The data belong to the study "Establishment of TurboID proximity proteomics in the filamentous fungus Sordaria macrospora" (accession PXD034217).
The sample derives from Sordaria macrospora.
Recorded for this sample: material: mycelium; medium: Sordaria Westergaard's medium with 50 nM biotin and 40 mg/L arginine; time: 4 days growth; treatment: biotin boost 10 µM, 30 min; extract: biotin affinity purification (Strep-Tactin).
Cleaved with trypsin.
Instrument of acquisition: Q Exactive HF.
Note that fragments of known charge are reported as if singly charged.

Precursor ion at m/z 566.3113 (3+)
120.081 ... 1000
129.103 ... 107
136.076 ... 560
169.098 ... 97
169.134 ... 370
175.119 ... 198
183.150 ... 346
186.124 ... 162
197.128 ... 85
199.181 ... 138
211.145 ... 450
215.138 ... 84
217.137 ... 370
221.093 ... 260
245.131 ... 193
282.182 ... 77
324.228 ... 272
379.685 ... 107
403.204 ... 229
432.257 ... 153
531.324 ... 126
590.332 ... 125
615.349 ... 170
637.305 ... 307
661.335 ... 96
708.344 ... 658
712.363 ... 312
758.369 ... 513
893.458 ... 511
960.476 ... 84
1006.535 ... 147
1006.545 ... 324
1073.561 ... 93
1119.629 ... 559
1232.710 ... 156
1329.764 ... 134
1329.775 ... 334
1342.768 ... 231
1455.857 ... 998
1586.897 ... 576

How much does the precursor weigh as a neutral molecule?
A neutral mass of 1695.912 Da follows from (m/z − 1.00728) × 3.

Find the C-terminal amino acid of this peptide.
Arginine, i.e. R.

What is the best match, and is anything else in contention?
YGFPIIIK[+57.0215]AAYGGGGR (prob. 0.90)

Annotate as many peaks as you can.
175.119 y1; 403.204 y5; 637.305 y7; 708.344 y8; 893.458 y9; 1006.545 y10; 1119.629 y11; 1232.710 y12; 1329.764 y13; 221.093 b2; 183.150 int PI-CO; 211.145 int PI; 245.131 int FP; 324.228 int PII; 120.081 immonium F; 136.076 immonium Y

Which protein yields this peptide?
Pyruvate carboxylase (SMACR_05967, A0A8S8ZUM7), residues 174 to 189.